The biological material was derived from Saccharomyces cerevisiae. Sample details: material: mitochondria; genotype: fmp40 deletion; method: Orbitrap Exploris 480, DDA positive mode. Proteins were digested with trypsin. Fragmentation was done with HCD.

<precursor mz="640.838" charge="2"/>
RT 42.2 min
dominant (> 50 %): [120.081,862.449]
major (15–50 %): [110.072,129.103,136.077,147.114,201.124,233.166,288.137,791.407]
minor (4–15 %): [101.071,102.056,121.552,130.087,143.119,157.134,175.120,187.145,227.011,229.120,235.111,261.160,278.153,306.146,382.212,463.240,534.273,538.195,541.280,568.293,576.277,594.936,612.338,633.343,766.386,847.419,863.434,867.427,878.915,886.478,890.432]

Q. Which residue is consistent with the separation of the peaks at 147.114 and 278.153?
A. gap=131.039; residue=methionine (M); residue mass=131.040

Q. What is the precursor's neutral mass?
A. It comes to 1279.661 Da, via (m/z − 1.00728) × 2.

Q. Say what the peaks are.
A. 147.11 is y1 +K, 278.15 is y2 +M, 463.24 is y4 +GQ, 534.27 is y5 +A, 633.34 is y6 +V, 791.41 is y8 +GT, 862.45 is y9 +A, 306.15 is b3 +ASF, 129.10 is y1-H2O, 130.09 is y1-NH3, 288.14 is b3-H2O, 201.12 is internal TV, 233.17 is internal FI-CO, 235.11 is internal SF, 261.16 is internal FI, 101.07 is imm Q, 120.08 is imm F

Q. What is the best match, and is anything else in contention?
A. ASFIAGTVAGQMK
Confidence: 0.99
Also possible: -

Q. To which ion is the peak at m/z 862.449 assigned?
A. That's y9 at m/z 862.449, in other words the last 9 residues (AGTVAGQMK), charge 1+.

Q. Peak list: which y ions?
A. y1, y2, y4, y5, y6, y8 and y9.

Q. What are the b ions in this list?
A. b3.

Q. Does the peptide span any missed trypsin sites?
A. No.